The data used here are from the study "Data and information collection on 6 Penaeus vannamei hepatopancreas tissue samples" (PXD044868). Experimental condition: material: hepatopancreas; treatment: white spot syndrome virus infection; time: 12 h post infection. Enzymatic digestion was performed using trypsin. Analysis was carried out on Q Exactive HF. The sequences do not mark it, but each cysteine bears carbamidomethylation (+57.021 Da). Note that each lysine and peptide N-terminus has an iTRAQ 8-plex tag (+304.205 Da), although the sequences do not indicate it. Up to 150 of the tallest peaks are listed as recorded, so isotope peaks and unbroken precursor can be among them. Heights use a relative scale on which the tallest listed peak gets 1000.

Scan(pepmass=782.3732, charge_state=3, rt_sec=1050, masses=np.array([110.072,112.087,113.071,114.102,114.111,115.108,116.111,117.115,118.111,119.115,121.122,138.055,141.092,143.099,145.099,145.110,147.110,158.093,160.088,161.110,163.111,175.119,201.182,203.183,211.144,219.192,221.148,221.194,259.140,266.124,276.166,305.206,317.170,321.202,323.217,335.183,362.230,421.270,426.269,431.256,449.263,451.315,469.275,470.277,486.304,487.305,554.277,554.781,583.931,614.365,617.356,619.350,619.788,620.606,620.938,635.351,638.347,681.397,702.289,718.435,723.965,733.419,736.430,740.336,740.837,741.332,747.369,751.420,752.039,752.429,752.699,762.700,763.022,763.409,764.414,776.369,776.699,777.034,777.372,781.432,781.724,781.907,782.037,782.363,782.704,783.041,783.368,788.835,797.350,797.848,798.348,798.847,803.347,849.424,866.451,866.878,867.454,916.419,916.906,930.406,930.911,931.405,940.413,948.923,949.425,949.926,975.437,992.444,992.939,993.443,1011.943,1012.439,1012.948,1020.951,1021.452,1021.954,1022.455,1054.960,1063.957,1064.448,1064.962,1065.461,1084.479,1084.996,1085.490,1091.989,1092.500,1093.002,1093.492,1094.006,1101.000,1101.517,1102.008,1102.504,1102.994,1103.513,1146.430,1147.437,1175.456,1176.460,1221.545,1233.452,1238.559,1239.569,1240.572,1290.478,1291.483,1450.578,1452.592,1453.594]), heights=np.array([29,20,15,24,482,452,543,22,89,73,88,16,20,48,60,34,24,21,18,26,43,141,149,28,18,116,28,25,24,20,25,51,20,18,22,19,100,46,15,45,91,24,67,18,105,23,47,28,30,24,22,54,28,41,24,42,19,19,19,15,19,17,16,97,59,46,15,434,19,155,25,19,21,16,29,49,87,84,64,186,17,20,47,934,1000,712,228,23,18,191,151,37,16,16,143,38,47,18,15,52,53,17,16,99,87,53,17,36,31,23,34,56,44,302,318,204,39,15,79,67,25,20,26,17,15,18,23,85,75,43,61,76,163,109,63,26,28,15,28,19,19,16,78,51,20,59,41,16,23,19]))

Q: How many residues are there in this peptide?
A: Length: 18 residues.

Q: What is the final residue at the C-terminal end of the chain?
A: R, that is, arginine.

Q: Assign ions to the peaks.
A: y1 175.12; y2 276.17; y4 486.30; y5 614.37; y6 751.42; y7 866.45; y10 1238.56; y10²⁺ 619.79; y16²⁺ 948.92; y17²⁺ 992.44; b1 362.23; b2 449.26; b4 617.36; b8²⁺ 554.28; b11²⁺ 740.34; b12²⁺ 797.85; b14²⁺ 930.41; y1-NH3 158.09; y2-NH3 259.14; y4-NH3 469.28; y6-H2O 733.42; y7-NH3 849.42; y10-NH3 1221.55; y16-NH3²⁺ 940.41; b2-H2O 431.26; b12-H2O²⁺ 788.84; a2 421.27; precursor-H2O³⁺ 776.37; precursor-NH3³⁺ 776.70; int(PL) 211.14; int(HQ) 266.12; imm(H) 110.07; imm(R-NH3) 112.09; reporter 114.10; reporter 114.11; reporter 115.11; reporter 116.11; reporter 117.12; reporter 118.11; reporter 119.12; reporter 121.12; y4-NH3 13C 470.28; y4 13C 487.31; b8²⁺ 13C 554.78; b11²⁺ 13C 740.84; b11²⁺ 13C2 741.33; y6 13C 752.43; precursor-NH3³⁺ 13C 777.03; precursor-NH3³⁺ 13C2 777.37; b12²⁺ 13C 798.35; b12²⁺ 13C2 798.85; y7 13C 867.45; b14²⁺ 13C 930.91; b14²⁺ 13C2 931.41; y16²⁺ 13C 949.43; y16²⁺ 13C2 949.93; y17²⁺ 13C 992.94; y17²⁺ 13C2 993.44; y10 13C 1239.57; y10 13C2 1240.57

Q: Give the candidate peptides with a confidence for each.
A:
1) GSPACSSRPCDDHQPLTR	confident

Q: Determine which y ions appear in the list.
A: y1, y2, y4, y5, y6, y7, y10, y16 and y17.

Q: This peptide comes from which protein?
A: Pacifastin light chain-like serine proteinase inhibitor (A0A0K2CT08), residues 97 to 114.

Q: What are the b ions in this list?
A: b1, b2, b4, b8, b11, b12 and b14.